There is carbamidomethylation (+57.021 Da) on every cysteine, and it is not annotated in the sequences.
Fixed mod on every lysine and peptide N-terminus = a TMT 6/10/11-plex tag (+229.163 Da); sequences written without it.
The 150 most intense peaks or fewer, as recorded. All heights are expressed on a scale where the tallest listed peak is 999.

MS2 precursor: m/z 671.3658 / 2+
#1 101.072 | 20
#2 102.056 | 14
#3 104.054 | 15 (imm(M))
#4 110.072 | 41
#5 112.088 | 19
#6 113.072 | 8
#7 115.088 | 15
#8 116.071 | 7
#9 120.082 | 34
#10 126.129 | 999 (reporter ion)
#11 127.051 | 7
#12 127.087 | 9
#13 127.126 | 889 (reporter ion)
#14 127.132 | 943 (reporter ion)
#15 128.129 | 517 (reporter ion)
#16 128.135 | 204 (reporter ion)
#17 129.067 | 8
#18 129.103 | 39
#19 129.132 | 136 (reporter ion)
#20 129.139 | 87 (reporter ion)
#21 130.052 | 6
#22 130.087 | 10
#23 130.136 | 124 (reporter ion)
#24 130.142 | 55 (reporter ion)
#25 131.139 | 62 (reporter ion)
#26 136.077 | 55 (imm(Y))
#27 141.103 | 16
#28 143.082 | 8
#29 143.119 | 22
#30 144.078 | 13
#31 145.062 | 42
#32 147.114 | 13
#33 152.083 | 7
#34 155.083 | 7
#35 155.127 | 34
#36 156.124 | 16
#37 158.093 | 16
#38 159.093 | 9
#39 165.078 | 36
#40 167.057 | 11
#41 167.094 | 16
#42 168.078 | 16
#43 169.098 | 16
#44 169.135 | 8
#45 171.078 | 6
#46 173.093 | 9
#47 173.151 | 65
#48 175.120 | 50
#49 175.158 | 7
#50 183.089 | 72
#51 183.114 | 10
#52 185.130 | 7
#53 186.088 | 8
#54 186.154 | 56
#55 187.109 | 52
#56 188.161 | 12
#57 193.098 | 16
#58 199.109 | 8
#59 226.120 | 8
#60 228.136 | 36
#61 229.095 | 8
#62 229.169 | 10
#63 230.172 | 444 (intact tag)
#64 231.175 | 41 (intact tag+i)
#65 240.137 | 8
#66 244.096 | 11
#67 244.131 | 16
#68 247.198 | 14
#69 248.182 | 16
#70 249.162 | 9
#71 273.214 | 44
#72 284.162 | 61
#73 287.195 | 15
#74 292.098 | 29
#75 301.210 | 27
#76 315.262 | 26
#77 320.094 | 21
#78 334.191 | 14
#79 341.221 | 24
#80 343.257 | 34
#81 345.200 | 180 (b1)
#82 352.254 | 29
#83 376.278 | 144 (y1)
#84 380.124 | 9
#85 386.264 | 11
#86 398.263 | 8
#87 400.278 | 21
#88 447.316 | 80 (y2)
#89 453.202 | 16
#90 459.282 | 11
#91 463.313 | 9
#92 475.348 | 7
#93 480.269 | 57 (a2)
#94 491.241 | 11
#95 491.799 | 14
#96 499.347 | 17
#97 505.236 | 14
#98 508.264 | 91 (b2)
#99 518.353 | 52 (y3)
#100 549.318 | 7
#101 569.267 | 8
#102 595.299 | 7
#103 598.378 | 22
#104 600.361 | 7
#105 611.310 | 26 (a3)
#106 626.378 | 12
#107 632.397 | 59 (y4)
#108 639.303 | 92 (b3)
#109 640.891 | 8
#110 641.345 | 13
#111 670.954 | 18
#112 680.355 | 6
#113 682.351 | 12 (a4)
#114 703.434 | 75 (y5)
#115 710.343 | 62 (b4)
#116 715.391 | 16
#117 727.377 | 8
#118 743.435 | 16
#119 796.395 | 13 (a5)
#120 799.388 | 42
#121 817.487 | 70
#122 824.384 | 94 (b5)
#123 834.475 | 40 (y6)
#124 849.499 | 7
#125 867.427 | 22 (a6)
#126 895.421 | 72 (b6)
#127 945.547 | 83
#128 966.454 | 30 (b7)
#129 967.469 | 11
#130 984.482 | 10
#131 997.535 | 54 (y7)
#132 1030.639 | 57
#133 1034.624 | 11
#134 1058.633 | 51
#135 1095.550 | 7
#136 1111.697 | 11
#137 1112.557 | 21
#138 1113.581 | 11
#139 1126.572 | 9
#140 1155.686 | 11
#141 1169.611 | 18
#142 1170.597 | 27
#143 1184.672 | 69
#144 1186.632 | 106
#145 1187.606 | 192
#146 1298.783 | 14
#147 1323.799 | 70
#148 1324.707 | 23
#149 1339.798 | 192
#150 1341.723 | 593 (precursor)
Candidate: DYMANAAK
Confidence: 0.99
Not ruled out: nothing close
PTMs: only the fixed ones | Calculated monoisotopic mass: 1340.7164 Da | Error: +0.5 ppm | Intensity explained: 70% | Source protein: Cytochrome c5 family protein (H16_A3614, Q0K5Q0) | Organism: Cupriavidus necator | Measured neutral mass: 1340.717 Da

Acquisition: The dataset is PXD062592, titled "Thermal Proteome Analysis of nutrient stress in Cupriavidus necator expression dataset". This one is from Cupriavidus necator H16. Experimental condition: strain: H16; material: cells. Proteins were subjected to digestion with trypsin. Instrument for these spectra: Q Exactive. Fragment peaks have been charge-reduced to 1+ wherever their charge could be determined.